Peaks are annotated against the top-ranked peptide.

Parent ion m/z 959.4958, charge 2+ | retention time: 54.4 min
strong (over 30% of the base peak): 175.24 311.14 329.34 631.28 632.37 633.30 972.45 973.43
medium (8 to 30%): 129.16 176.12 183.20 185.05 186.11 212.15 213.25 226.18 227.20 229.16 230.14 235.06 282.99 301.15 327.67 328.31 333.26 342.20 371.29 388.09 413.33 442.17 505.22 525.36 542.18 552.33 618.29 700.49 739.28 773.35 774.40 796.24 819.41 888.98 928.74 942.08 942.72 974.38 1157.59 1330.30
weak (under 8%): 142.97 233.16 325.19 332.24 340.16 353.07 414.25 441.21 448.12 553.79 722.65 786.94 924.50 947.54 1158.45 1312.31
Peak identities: 175.24 -> y1 +R | 552.33 -> y4 +TFE | 972.45 -> y8 | 1157.59 -> y10 +GK | 142.97 -> b2 +AA | 230.14 -> b3 +S | 329.34 -> b4 +V | 442.17 -> b5 +I | 212.15 -> b3-H2O | 311.14 -> b4-H2O | 301.15 -> a4 | 618.29 -> a7 | 1158.45 -> y10+i
Matches:
  AASVIFGDGKPHSVTFER - 90%
Mods: none; Elemental formula: C86H132N24O26; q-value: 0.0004; Source protein: Uncharacterized protein (SPN3US_0201, G5DEU4); Residues: 170-187; Observed mass: 1916.977 Da

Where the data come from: The sample was sourced from Salmonella phage SPN3US. The sample: material: cells; medium: M9CA medium with glucose. The protein sample was treated with trypsin for digestion. Acquisition instrument: Orbitrap Fusion Lumos. Fragment masses are of low resolution, good to about 0.5 m/z.